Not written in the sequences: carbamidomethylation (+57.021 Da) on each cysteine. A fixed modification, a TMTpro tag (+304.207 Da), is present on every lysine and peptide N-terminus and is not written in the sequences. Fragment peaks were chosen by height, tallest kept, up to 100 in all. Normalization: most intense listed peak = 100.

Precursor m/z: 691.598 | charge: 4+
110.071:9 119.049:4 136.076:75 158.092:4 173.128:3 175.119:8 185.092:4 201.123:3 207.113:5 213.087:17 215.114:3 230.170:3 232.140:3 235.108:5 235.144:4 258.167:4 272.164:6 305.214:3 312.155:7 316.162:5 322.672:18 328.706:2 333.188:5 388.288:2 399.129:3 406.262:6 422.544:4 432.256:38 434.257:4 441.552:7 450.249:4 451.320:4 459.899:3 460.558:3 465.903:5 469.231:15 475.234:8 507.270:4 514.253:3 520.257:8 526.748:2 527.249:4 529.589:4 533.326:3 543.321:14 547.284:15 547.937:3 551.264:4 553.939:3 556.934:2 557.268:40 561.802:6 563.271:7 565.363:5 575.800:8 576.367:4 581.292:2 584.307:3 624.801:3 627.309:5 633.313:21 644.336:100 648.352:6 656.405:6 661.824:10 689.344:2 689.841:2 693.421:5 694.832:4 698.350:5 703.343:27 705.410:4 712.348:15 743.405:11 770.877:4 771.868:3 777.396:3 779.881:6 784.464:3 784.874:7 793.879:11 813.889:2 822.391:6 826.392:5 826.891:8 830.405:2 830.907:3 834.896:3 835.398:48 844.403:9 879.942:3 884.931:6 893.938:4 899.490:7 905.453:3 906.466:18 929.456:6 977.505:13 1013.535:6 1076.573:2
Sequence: THIQDNHDGTYTVAYVPDVTGR
Chance of being right: 0.99
Mods: only the fixed ones | Calculated monoisotopic mass: 2762.3585 Da | Intensity explained: 74% | Cleavages seen: 21 of 21 | Protein match: Filamin-A (FLNA, P21333) | Residues: 1594-1615 | Order not shown by the fragments: none
Annotation:
175.119 y1+
232.140 y2+
333.188 y3+
432.256 y4+
547.284 y5+
644.336 y6+
322.672 y6++
743.405 y7+
906.466 y8+
977.505 y9+
1076.573 y10+
406.262 b1+
543.321 b2+
272.164 b2++
656.405 b3+
328.706 b3++
784.464 b4+
899.490 b5+
450.249 b5++
1013.535 b6+
507.270 b6++
575.800 b7++
633.313 b8++
422.544 b8+++
661.824 b9++
441.552 b9+++
712.348 b10++
475.234 b10+++
793.879 b11++
529.589 b11+++
844.403 b12++
563.271 b12+++
893.938 b13++
929.456 b14++
158.092 y1-NH3+
215.114 y2-NH3+
316.162 y3-NH3+
627.309 y6-NH3+
624.801 b8-NH3++
703.343 b10-H2O++
784.874 b11-H2O++
835.398 b12-H2O++
884.931 b13-H2O++
173.128 TV-CO internal
185.092 PD-CO internal
201.123 TV internal
207.113 AY-CO internal
213.087 PD internal
235.108 AY internal
312.155 VPD internal
110.071 imm(H)
136.076 imm(Y)
305.214 cleaved tag
Likely also present: EVDEQM[+15.9949]LNVQNK (3+), giving y1+ 451.320, b2+ 533.326, y2+ 565.363, b3+ 648.352, y3+ 693.421, b4+ 777.396, b5+ 905.453

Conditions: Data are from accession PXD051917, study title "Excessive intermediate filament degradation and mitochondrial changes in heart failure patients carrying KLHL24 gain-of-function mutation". The sample originates from Homo sapiens. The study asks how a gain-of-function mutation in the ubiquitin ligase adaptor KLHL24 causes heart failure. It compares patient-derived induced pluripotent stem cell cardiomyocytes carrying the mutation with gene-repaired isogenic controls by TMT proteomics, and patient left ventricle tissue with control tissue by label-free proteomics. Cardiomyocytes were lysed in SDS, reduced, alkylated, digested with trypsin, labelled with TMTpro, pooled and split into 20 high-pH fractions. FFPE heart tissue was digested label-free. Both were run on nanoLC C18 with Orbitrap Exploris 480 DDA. The peptides result from digestion with trypsin. MS/MS on Orbitrap Exploris 480, fragmentation by HCD.